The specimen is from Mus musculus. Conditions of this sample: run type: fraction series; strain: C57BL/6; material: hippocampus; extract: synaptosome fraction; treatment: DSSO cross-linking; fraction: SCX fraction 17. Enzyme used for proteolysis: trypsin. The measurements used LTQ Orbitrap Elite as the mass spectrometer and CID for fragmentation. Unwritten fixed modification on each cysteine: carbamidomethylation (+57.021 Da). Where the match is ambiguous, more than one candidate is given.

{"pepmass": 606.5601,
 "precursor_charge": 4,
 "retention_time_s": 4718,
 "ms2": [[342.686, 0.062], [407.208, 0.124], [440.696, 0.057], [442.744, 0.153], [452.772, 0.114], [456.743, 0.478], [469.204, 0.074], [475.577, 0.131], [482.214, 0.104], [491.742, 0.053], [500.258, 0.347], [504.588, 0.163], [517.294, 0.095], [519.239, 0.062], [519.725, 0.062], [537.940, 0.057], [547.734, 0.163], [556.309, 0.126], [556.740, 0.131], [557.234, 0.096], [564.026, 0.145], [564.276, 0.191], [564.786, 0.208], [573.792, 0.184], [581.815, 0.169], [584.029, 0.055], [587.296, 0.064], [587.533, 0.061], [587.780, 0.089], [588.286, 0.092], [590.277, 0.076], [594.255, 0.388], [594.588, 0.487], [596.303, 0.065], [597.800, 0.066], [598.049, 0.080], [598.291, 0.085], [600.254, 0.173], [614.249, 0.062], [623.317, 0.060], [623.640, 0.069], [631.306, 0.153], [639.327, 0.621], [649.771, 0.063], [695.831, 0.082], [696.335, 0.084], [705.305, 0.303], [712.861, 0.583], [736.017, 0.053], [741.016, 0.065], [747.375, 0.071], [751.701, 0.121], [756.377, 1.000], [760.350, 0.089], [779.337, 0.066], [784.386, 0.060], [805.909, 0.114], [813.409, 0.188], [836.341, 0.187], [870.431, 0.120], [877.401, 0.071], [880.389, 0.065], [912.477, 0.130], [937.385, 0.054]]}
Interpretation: KQEAVQEVSFDEEPGPPRGVPK
P(correct): 0.90
Molecular formula: C106H167N29O36 | Calculated monoisotopic mass: 2422.2129 Da | Mass error: -0.6 ppm | Matched intensity: 57% | Bond coverage: 9 of 21 | Protein match: Microtubule-associated serine/threonine-protein kinase 3 (Mast3, Q3U214) | Protein's organism: Mus musculus | Precursor neutral mass: 2422.211 Da
Fragment matches: y14^2 at 756.377; y12^2 at 639.327; y13^2 at 712.861; b8^2 at 456.743; b9^2 at 500.258; b10-H2O^2 at 564.786; b7 at 813.409; b10^2 at 573.792; y11^2 at 581.815; y14^3 at 504.588; b11^2 at 631.306; y13^3 at 475.577; b8 at 912.477; b5 at 556.309; b7^2 at 407.208; y16^2 at 870.431; y15^2 at 805.909; y9^2 at 452.772; y10^2 at 517.294; b13^2 at 760.350; b12^2 iso1 at 696.335; b12^2 at 695.831; y14-H2O^2 at 747.375; b16-NH3^2 at 877.401; b6^2 at 342.686; y17^3 at 623.317; b9-NH3^2 at 491.742